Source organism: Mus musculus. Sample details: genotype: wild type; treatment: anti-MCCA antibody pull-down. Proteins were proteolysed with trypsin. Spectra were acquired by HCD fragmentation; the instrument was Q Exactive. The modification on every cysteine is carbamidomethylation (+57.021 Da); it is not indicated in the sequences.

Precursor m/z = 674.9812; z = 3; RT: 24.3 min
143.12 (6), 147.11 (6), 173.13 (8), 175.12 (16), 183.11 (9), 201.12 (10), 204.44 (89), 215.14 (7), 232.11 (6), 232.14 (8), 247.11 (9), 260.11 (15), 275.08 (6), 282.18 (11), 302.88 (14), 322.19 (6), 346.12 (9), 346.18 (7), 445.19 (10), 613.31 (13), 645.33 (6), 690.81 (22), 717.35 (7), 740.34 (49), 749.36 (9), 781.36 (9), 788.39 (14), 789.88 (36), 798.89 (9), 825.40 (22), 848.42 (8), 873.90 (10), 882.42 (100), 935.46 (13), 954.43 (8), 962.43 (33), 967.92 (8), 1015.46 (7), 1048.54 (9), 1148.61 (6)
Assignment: VCNAVVSGLSSGQEYQFR plus a sodium ion in place of a proton (+21.982 Da), site not determined [fairly high, 90%]
Neutral mass: 2021.922 Da
Interpreted peaks:
882.42: y16²⁺
740.34: y13²⁺
789.88: y14²⁺
962.43: y17²⁺
690.81: y12²⁺
825.40: y15²⁺
175.12: y1
260.11: b2
613.31: y4
873.90: y16-NH3²⁺
445.19: b4
201.12: internal LS
346.12: internal CNA
183.11: internal LS-H2O
173.13: internal LS-CO
232.11: a2
275.08: internal CN
322.19: y2